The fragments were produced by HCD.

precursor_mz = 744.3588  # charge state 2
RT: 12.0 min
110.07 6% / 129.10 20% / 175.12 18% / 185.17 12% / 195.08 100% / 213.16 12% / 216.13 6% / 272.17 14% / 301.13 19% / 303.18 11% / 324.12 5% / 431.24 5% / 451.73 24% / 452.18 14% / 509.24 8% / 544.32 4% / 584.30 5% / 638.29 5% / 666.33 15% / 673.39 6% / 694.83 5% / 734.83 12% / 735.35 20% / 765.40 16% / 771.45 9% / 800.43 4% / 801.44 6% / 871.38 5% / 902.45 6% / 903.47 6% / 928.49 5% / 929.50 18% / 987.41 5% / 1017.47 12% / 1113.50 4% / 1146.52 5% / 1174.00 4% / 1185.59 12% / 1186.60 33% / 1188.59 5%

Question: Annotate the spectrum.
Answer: y1 +R (175.12) | y2 +P (272.17) | y5 +EHQ (666.33) | y6 +V (765.40) | y7 +H (902.45) | y7 2+ (451.73) | y8 +N(+0.98) (1017.47) | y8 2+ (509.24) | y9 +E (1146.52) | y10 2+ +E (638.29) | y11 2+ +L (694.83) | b2 +VL (213.16) | a2 (185.17) | precursor-H2O 2+ (735.35) | imm(H) (110.07)

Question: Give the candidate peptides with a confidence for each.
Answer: VLEEN(+0.98)HVEHQPR (prob. 0.90)

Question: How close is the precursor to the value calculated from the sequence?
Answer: Theoretical m/z 744.3655; mass error -9.0 ppm.